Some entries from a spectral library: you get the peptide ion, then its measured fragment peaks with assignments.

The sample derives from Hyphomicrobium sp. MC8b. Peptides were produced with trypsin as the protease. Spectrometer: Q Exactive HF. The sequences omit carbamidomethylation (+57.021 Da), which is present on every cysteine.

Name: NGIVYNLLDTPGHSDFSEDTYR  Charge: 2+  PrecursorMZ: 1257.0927
175.119	18	y1
195.087	6	internal GH
257.159	8	a3
278.113	17	internal YN
285.155	88	b3
324.130	20	?
377.179	12	internal VYN
384.223	21	b4
391.199	6	internal YNL
439.230	44	y3
554.257	14	y4
618.283	15	?
644.302	7	b6-NH3
710.308	12	?
757.383	17	b7-NH3
770.324	7	y6
809.379	6	?
917.402	51	y7
1032.420	13	y8
1119.466	23	y9
1313.530	19	y11
1404.663	13	?
1410.592	100	y12
1461.690	19	?
1462.702	26	?
1467.603	15	?
1493.620	8	y13-H2O
1511.645	63	y13
1590.731	6	?
1591.716	14	?
1607.899	17	?
1608.923	7	?
1626.666	34	y14
1628.626	6	?
1704.805	18	?
1739.747	30	y15
1852.830	13	y16
1967.899	7	?
2129.983	6	?
2130.893	6	?
Match confidence: 0.90

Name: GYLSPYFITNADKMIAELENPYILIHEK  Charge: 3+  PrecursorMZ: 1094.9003
233.128	38	internal PY-CO
258.144	12	y2-H2O
261.124	50	internal PY
267.108	33	internal HE
276.156	13	y2
289.154	14	?
334.176	46	b3
348.154	11	internal SPY
374.208	14	internal PYI
380.196	12	internal IHE
408.192	49	internal PYF
413.214	100	y3
421.208	27	b4
487.292	16	internal PYIL
493.281	21	internal LIHE
495.220	11	internal SPYF
521.275	11	internal PYFI
526.299	40	y4
608.314	11	?
639.383	52	y5
752.470	23	y6
774.383	18	?
866.478	13	?
915.532	13	y7
922.437	13	?
1012.583	96	y8
1109.589	11	y9-NH3
1126.624	40	y9
1181.563	17	?
1255.667	30	y10
1268.597	11	?
1294.651	22	?
1368.752	20	y11
1431.770	11	?
1432.740	21	?
1497.801	19	y12
1498.784	14	?
1568.834	40	y13
1681.907	15	y14
1812.970	14	y15
Match confidence: 0.99

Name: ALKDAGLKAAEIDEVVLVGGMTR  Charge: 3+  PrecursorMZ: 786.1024
175.119	20	y1
185.129	8	b2
185.165	14	internal VL-CO
213.160	8	internal VL
229.119	7	internal ID
245.075	17	internal DE
259.140	12	y2-NH3
272.124	7	internal AAE
344.145	9	internal DEV
428.255	12	b4
464.228	15	y4
485.271	15	?
499.288	10	b5
504.224	9	y5-NH3
521.249	99	y5
556.306	9	b6
603.289	6	y6-NH3
620.318	93	y6
648.862	12	b13++
669.392	13	b7
713.383	10	b14++
733.402	100	y7
757.372	7	?
762.917	6	b15++
832.470	98	y8
850.515	6	b9-H2O
868.528	6	b9
931.538	26	y9
939.565	9	b10
1060.578	17	y10
1068.599	15	b11
1113.559	7	?
1175.604	23	y11
1181.675	9	b12
1288.666	7	?
1296.719	6	b13
1425.741	11	b14
1426.765	9	?
1489.802	5	?
1559.803	8	y15
Match confidence: 0.99

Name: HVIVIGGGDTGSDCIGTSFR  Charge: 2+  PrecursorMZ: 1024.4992
164.118	20	?
175.119	8	y1
209.139	100	a2
213.158	6	internal VI
237.110	7	?
237.134	94	b2
332.207	56	b3-H2O
346.224	4	?
350.219	57	b3
421.291	8	a4
449.287	40	b4
450.283	5	?
562.370	8	b5
567.292	5	y5
840.407	46	y7
1200.534	43	y11
1372.607	5	?
1429.591	18	y14
1486.622	80	y15
1599.704	49	y16
1698.769	38	y17
1811.868	49	y18
1812.841	40	?
1910.863	5	?
Match confidence: 0.99